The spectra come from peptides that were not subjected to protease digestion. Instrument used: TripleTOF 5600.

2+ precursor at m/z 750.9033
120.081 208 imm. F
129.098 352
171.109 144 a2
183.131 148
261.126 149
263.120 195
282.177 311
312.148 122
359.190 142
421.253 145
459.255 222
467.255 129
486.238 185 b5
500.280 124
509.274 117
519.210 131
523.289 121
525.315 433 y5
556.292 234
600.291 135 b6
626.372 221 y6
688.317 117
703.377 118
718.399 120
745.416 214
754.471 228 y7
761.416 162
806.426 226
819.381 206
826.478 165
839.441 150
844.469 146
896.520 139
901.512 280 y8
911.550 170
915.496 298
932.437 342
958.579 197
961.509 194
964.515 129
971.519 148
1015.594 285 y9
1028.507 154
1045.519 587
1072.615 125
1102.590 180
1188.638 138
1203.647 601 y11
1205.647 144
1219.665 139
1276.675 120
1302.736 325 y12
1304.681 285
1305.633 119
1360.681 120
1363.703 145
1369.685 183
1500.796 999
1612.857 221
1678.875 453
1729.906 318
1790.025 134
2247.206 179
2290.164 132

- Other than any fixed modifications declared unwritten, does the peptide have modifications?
  Negative.

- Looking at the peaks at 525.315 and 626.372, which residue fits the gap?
  The observed gap, 101.057, agrees with the residue mass of threonine (T), 101.048.

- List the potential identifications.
  1. PTVGMNFKTPRGPV (very high)

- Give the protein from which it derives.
  Small ribosomal subunit protein eS17 (RPS17, P08708), residues 122 to 135.